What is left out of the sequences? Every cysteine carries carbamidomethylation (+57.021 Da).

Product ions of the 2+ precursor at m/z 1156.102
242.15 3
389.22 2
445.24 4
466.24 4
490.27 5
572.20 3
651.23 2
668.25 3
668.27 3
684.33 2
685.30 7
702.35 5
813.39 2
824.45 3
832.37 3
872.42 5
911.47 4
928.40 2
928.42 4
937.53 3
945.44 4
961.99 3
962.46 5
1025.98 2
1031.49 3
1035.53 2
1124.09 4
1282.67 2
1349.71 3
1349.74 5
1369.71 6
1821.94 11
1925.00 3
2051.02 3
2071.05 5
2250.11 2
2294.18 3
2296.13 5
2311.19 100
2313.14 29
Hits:
  IQFTPDLM[Oxidation]PSDILGTSVFSVK: 90%
Elemental formula: C105H167N23O33S
Calculated mass: 2310.1817 Da
Share of listed intensity explained: 60%
Bonds covered: 7 of 20
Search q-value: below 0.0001
Precursor neutral mass: 2310.189 Da
Fragment matches:
b2 242.15
b3 389.22
b4 490.27
b6-18 684.33
b6 702.35
y8 824.45
y17^2 911.47
y9 937.53
b8-17 945.44
y18^2 961.99
b8 962.46
y19^2 1035.53
prec-64^2 1124.09
y13 1349.74
y17 1821.94
prec 2311.19

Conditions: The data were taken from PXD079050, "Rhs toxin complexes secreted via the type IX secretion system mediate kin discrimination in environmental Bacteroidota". In terms of species, the sample is from Chryseobacterium nematophagum. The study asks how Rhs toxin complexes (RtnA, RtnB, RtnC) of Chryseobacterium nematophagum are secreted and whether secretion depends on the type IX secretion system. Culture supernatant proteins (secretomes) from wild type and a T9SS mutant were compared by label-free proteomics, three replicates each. The proteins had been digested by trypsin. Mass spectrometer: timsTOF HT.